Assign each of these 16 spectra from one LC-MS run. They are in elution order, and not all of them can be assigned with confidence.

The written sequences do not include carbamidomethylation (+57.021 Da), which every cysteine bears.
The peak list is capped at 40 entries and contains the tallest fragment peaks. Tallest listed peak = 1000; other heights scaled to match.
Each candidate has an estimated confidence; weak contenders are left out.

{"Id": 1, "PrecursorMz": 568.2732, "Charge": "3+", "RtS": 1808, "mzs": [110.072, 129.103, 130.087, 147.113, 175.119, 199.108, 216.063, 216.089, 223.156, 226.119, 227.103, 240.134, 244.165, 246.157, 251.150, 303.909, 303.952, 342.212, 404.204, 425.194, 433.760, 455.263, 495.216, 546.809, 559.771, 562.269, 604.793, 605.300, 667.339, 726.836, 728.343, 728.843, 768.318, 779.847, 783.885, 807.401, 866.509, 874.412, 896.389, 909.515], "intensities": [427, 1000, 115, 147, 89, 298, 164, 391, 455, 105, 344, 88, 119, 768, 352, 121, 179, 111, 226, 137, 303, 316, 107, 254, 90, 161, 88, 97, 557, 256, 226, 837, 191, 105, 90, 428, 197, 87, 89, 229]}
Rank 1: HIEDSGEKPNTFSNK - 90%
Mods: none; Molecular formula: C72H111N21O27; Mass error: +1.1 ppm; Explained intensity: 39%; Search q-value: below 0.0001; Source protein: Secretogranin-1 (Chgb, P16014); Observed mass: 1701.798 Da
Fragment assignments:
ion	m/z
imm(H)	110.072
y1-H2O	129.103
y1-NH3	130.087
y1	147.113
a2	223.156
b2	251.150
y7^2	404.204
b4	495.216
prec-H2O^3	562.269
y11^2	604.793
y11^2 isotope	605.300
y13^2	726.836
b7	768.318
y7	807.401

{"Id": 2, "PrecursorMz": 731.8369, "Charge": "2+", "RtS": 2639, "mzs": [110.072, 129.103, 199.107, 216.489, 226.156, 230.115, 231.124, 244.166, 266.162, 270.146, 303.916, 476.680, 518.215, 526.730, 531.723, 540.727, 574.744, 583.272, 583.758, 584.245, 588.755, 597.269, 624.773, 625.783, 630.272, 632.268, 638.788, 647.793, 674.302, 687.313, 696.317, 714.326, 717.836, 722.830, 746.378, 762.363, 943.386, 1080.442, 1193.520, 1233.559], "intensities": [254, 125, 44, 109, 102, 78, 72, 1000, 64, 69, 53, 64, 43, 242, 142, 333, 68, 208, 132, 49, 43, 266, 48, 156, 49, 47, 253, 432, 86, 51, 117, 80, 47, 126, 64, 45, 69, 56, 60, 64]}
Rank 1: TQEEGGVLESEER - 60%
Observed mass: 1461.659 Da
Fragment assignments:
ion	m/z
b2	230.115
prec-H2O^2	722.830
y6	762.363
y11	1233.559

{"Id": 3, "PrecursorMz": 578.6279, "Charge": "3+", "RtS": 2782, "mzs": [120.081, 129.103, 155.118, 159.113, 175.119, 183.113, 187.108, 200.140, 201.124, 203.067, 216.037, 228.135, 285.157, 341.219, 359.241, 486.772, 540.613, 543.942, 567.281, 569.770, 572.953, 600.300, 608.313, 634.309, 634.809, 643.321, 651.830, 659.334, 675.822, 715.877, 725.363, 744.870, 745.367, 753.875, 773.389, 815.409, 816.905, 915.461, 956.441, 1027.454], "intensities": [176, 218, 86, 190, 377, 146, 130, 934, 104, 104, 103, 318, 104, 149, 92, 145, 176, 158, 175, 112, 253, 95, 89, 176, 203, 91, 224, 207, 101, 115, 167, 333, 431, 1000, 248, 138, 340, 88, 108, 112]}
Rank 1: NLGFSAGDREENIRR - 90%
Mods: none; Molecular formula: C71H116N26O25; Mass error: +0.8 ppm; Explained intensity: 57%; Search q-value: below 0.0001; Observed mass: 1732.862 Da
Fragment assignments:
ion	m/z
imm(F)	120.081
y1	175.119
a2	200.140
b2	228.135
b3	285.157
y7^2	486.772
y14^3	540.613
prec-NH3^3	572.953
y10^2	608.313
y11-NH3^2	643.321
y11^2	651.830
y12^2	725.363
y13-H2O^2	744.870
y13-NH3^2	745.367
y13^2	753.875

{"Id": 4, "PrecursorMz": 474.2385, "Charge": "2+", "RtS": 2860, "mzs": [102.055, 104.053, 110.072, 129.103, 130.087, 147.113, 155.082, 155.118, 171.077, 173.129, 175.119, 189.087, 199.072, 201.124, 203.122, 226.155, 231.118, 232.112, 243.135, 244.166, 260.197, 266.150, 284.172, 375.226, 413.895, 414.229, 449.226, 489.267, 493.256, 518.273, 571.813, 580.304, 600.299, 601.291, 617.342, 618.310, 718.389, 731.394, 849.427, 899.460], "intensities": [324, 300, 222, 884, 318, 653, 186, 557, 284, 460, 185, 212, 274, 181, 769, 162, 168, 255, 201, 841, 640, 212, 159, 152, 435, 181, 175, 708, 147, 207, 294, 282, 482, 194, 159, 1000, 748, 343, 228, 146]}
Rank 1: ESLENDLK - 99%
Mods: none; Molecular formula: C39H66N10O17; Mass error: +1.8 ppm; Explained intensity: 42%; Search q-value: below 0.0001; Source protein: Programmed cell death 6-interacting protein (Pdcd6ip, Q9WU78); Observed mass: 946.462 Da
Fragment assignments:
ion	m/z
a1	102.055
y1-H2O	129.103
y1-NH3	130.087
y1	147.113
a2	189.087
b2-H2O	199.072
y2	260.197
y3	375.226
y4	489.267
y5-H2O	600.299
y5	618.310
y6	731.394

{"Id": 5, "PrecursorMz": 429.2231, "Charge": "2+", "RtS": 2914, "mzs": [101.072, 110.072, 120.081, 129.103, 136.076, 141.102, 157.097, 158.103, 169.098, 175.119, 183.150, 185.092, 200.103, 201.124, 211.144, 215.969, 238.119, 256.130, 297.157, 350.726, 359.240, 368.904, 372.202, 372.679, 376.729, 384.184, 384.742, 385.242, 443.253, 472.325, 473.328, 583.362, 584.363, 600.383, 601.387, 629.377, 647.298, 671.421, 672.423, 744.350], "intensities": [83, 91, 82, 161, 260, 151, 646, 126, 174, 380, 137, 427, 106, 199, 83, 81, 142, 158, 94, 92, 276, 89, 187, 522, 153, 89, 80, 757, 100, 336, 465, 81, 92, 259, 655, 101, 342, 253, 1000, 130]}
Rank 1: IPPCGWK - 85%
Mods: only the fixed ones; Molecular formula: C40H60N10O9S; Mass error: +5.9 ppm; Explained intensity: 16%; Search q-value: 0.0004; Source protein: Ubiquitin carboxyl-terminal hydrolase 5 (Usp5, P56399); Observed mass: 856.432 Da
Fragment assignments:
ion	m/z
y1-H2O	129.103
a2	183.150
b2	211.144
y3-H2O	372.202
y6^2	372.679
y5	647.298
y6	744.350

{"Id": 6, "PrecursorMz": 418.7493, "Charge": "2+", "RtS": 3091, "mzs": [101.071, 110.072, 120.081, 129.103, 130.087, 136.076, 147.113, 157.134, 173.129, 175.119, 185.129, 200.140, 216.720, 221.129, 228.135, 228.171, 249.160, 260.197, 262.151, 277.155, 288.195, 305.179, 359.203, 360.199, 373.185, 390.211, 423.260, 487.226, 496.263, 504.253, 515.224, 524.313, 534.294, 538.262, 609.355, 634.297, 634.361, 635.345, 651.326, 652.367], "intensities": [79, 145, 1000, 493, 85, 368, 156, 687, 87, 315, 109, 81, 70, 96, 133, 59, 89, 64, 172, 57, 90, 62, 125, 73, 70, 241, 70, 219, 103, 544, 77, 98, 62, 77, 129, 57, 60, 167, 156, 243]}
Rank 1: AIQTYLK - 99%
Mods: none; Molecular formula: C39H65N9O11; Mass error: +4.4 ppm; Explained intensity: 38%; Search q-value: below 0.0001; Source protein: Protein mono-ADP-ribosyltransferase PARP3 (Parp3, Q3ULW8); Observed mass: 835.484 Da
Fragment assignments:
ion	m/z
imm(Q)	101.071
y1-H2O	129.103
y1-NH3	130.087
imm(Y)	136.076
y1	147.113
a2	157.134
b2	185.129
y2	260.197
y3	423.260
y4	524.313
y5-H2O	634.361
y5-NH3	635.345
y5	652.367

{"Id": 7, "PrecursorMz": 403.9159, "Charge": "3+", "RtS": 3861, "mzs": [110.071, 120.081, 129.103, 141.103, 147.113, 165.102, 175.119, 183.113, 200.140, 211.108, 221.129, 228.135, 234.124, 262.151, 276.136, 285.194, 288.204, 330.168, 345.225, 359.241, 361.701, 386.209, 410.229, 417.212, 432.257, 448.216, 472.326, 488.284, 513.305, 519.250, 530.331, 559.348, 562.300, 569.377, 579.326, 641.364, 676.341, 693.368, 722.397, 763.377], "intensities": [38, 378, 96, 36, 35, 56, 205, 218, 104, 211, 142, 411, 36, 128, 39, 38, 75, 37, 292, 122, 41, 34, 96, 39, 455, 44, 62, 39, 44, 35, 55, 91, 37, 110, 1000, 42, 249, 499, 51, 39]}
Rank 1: KGLVDQPLALR - 90%
Mods: none; Molecular formula: C54H96N16O15; Mass error: +1.5 ppm; Explained intensity: 13%; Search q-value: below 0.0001; Source protein: Epiplakin (Eppk1, Q8R0W0); Observed mass: 1208.726 Da
Fragment assignments:
ion	m/z
b3-H2O^2	141.103
y1	175.119
y5^2	285.194
y2	288.204
y3	359.241
y4	472.326
b5	513.305
y5	569.377
b6	641.364
Likely interfering peptide: LNFSGLR/2 at m/z 403.73, with b2 228.135, y3 345.225, y4 432.257, y5 579.326, y6 693.368

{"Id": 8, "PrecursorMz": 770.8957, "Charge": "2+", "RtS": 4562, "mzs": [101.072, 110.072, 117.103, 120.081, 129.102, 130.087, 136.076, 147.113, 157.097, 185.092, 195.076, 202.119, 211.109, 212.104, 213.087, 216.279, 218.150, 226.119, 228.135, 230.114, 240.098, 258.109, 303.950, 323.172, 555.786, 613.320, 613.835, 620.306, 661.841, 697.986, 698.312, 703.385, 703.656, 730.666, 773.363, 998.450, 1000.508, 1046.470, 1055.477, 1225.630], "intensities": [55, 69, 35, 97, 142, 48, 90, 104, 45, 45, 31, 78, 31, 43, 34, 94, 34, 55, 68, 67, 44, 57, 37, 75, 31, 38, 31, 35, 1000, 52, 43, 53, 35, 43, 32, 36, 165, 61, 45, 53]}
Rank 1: FAPPQPAEPWSSVK - 90%
Mods: none; Molecular formula: C73H105N17O20; Mass error: +3.0 ppm; Explained intensity: 60%; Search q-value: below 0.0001; Observed mass: 1539.777 Da
Fragment assignments:
ion	m/z
imm(Q)	101.072
imm(F)	120.081
y1-H2O	129.102
y1-NH3	130.087
y1	147.113
int(PQ)	226.119
int(PPQ)	323.172
y10-H2O^2	555.786
y11^2	613.320
int(PPQPAE)	620.306
y12^2	661.841
y6	703.385
y9	1000.508
y11	1225.630

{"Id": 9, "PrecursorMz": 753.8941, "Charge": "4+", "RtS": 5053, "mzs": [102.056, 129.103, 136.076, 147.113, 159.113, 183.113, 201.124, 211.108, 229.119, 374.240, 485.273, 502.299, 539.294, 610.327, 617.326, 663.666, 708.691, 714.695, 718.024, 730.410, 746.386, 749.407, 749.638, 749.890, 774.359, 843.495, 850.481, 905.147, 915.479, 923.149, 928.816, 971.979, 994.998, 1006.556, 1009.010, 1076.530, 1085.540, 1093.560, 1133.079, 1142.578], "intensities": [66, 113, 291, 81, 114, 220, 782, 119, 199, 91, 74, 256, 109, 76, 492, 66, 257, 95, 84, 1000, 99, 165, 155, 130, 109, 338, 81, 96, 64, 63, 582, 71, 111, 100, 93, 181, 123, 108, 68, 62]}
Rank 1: EVATRPLTQDLLKHEDCYILDQGGLK - 90%
Mods: only the fixed ones; Molecular formula: C131H214N36O43S; Mass error: +2.9 ppm; Explained intensity: 83%; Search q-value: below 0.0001; Source protein: Villin-1 (Vil1, Q62468); Observed mass: 3011.547 Da
Fragment assignments:
ion	m/z
a1	102.056
y1-H2O	129.103
imm(Y)	136.076
y1	147.113
y3^2	159.113
a2	201.124
b2-H2O	211.108
b2	229.119
y4	374.240
y5-NH3	485.273
y5	502.299
b5-H2O	539.294
y6	617.326
y7	730.410
prec-NH3^4	749.638
prec-NH3^4 isotope	749.890
y13^2	774.359
y8	843.495
b8-H2O	850.481
y23^3	905.147
b16-NH3^2	915.479
y24^3	928.816
b17-H2O^2	994.998
y9	1006.556
y17^2	1009.010
b18-H2O^2	1076.530
b18^2	1085.540
b10-H2O	1093.560
b19-H2O^2	1133.079

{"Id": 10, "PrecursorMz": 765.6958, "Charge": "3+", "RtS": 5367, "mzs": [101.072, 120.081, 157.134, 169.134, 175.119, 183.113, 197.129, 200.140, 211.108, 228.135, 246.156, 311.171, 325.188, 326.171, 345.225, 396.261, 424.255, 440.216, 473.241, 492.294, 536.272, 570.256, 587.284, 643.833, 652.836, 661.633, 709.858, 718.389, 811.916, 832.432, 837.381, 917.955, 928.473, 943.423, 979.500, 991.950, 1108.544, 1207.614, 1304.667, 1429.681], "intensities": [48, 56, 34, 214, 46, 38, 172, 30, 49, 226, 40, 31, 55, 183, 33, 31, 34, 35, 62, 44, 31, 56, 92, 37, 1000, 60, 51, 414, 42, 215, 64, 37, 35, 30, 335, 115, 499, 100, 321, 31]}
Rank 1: ALQPPDPTRDYFSLMNCNR - 60%
Observed mass: 2294.066 Da
Fragment assignments:
ion	m/z
imm(Q)	101.072
imm(F)	120.081
a2	157.134
y1	175.119
y16^3	661.633
y13^2	837.381
y15^2	943.423
y16^2	991.950
Likely interfering peptide: INPVEFNPEFVAR/2 at m/z 766.40, with b2 228.135, y2 246.156, b3 325.188, y3 345.225, b4 424.255, y4 492.294, y6 718.389, y7 832.432, y8 979.500, y9 1108.544, y10 1207.614, y11 1304.667

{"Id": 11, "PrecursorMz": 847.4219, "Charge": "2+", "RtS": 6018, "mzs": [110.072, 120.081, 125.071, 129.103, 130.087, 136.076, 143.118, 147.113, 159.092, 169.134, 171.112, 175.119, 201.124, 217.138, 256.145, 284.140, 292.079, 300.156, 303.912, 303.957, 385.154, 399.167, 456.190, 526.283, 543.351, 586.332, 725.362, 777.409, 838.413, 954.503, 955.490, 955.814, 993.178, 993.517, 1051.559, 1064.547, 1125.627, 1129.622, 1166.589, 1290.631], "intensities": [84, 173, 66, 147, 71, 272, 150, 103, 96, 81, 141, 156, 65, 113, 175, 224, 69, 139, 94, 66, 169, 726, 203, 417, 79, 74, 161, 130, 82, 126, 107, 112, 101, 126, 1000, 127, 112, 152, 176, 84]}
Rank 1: LMPWDPPYYSGVIR - 90%
Mods: none; Molecular formula: C81H116N18O20S; Mass error: -2.4 ppm; Explained intensity: 49%; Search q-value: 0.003; Source protein: Mitochondrial intermediate peptidase (Mipep, A6H611); Observed mass: 1692.829 Da
Fragment assignments:
ion	m/z
imm(Y)	136.076
imm(W)	159.092
y1	175.119
a2	217.138
int(PWD)	399.167
y9^2	526.283
y12^2	725.362
prec-H2O^2	838.413
y8	954.503
y9	1051.559
y10	1166.589

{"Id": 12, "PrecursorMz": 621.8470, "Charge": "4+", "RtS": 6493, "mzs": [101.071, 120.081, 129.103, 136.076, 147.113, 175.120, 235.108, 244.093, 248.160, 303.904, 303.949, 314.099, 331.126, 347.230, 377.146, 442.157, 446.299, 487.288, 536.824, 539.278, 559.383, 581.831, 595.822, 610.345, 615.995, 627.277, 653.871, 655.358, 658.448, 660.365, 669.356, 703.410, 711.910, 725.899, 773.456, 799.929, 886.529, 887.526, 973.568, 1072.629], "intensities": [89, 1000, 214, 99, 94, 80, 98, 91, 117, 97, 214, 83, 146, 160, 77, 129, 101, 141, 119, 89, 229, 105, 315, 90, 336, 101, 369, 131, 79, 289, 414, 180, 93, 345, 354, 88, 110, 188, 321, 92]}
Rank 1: KIASRPTCYLFLFNDVLVVTK - 99%
Mods: only the fixed ones; Molecular formula: C116H186N28O30S; Mass error: -0.9 ppm; Explained intensity: 47%; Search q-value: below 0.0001; Source protein: Rho guanine nucleotide exchange factor 16 (Arhgef16, Q3U5C8); Observed mass: 2483.359 Da
Fragment assignments:
ion	m/z
imm(F)	120.081
y1-H2O	129.103
imm(Y)	136.076
y1	147.113
y2	248.160
y3	347.230
int(FND)	377.146
y4	446.299
b9^2	539.278
y5	559.383
b10^2	595.822
y6	658.448
b11^2	669.356
b12^2	725.899
y8	887.526
Likely interfering peptide: QSDQVSFVSLIEDLKR/3 at m/z 622.00, with y1 175.120, b3 331.126, y5 660.365, y6 773.456, y8 973.568

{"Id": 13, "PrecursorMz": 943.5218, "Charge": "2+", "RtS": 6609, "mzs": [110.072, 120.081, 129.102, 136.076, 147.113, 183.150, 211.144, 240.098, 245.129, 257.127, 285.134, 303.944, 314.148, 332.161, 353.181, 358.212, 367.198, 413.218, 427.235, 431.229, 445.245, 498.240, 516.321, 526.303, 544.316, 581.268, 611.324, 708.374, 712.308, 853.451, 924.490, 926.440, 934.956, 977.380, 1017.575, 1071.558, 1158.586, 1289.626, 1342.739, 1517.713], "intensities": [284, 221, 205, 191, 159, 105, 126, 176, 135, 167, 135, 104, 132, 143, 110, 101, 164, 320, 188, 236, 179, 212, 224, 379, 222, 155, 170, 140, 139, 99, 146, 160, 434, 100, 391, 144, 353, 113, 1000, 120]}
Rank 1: IPFSVPEVPLVFQGQTK - 90%
Mods: none; Molecular formula: C90H140N20O24; Mass error: -3.1 ppm; Explained intensity: 50%; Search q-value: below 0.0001; Source protein: Interferon-induced 35 kDa protein homolog (Ifi35, Q9D8C4); Observed mass: 1885.029 Da
Fragment assignments:
ion	m/z
imm(F)	120.081
y1-H2O	129.102
y1	147.113
a2	183.150
b2	211.144
int(QGQ)	314.148
int(PFS)	332.161
b3	358.212
b4-H2O	427.235
int(PFSV)	431.229
b4	445.245
a5	516.321
b5-H2O	526.303
b5	544.316
y6	708.374
y9	1017.575
y12	1342.739
Likely interfering peptide: QQLNNMSFAEIIMGYK/2 at m/z 943.97, with b2 257.127, y3 367.198, y4 498.240, y5 611.324, y7 853.451, y8 924.490, y9 1071.558, y10 1158.586, y11 1289.626, y13 1517.713

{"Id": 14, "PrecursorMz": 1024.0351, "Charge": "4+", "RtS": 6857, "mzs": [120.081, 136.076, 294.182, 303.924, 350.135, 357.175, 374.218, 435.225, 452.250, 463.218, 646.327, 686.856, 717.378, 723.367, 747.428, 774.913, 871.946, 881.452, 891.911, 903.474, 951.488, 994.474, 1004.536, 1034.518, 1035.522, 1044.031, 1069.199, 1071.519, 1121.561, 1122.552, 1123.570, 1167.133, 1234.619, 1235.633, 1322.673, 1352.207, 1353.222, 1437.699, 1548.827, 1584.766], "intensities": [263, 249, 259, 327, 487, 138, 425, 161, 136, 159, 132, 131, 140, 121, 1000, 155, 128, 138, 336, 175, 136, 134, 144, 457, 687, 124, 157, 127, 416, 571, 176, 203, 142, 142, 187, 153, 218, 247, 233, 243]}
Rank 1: TPASLGPLGCVHTVPATTPAASPLTFPTLDDFIPPHLQR - 60%
Observed mass: 4092.111 Da
Fragment assignments:
ion	m/z
imm(F)	120.081
b4	357.175
y6^2	374.218
b5-H2O	452.250
b13^2	646.327
b14-H2O^2	686.856
y12-H2O^2	717.378
y6	747.428
y13^2	774.913
b18-H2O^2	871.946
b11-H2O	1035.522
b22^2	1044.031
y21^2	1167.133
y25^2	1352.207
y13	1548.827

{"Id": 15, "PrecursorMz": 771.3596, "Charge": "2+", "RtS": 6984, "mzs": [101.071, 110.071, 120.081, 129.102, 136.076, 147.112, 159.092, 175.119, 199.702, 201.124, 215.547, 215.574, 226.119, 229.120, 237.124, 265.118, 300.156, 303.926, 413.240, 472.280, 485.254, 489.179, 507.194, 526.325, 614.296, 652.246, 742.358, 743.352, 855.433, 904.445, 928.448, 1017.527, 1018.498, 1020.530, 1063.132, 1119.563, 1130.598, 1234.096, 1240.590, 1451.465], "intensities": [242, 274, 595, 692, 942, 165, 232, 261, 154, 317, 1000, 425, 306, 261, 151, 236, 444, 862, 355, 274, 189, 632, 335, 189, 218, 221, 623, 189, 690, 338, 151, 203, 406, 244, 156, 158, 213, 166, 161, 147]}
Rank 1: CVYTYIQEFYR - 99%
Mods: only the fixed ones; Molecular formula: C72H100N16O20S; Mass error: +1.7 ppm; Explained intensity: 31%; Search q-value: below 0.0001; Observed mass: 1540.705 Da
Fragment assignments:
ion	m/z
imm(Q)	101.071
imm(F)	120.081
imm(Y)	136.076
y1	175.119
y3	485.254
y4	614.296
y5	742.358
y6	855.433
y7	1018.498
y8	1119.563
Likely interfering peptide: DLAILLGM(ox)LDPVEK/2 at m/z 771.93, with y1 147.112, b2 229.120, b3 300.156, b4 413.240, y4 472.280, b5 526.325, y8 904.445, y9 1017.527

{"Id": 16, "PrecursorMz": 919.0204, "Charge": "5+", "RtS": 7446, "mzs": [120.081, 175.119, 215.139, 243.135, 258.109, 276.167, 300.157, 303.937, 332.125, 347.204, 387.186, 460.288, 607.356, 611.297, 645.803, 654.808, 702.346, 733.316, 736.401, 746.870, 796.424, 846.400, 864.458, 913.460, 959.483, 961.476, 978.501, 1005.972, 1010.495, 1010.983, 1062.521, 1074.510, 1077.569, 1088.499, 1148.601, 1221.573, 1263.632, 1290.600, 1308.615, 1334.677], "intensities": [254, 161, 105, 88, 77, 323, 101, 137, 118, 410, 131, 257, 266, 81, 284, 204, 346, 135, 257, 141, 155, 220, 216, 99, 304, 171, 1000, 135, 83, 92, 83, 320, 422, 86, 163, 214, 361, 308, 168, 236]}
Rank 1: EIVPYNMAHNAEHEACDLLMEIEQVDMLEKDIDENAYAK - 60%
Observed mass: 4590.066 Da
Fragment assignments:
ion	m/z
a2	215.139
b2	243.135
y17^2	1005.972
y18^2	1062.521
Likely interfering peptide: APSYGAGELLDFSLADAVNQEFLATR/3 at m/z 919.13, with y1 175.119, y2 276.167, y3 347.204, y4 460.288, y5 607.356, b8 733.316, y6 736.401, b9 846.400, y7 864.458, b10 959.483, y8 978.501, b11 1074.510, y9 1077.569, y10 1148.601, b12 1221.573, y11 1263.632, b13 1308.615, y12 1334.677

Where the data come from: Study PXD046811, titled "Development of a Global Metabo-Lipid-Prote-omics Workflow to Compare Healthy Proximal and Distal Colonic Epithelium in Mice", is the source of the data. Sample origin: Mus musculus. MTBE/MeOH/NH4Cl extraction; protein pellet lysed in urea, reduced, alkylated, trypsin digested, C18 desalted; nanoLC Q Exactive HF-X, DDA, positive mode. Enzyme used for proteolysis: trypsin. MS2 spectra: HCD, acquired on Q Exactive HF-X.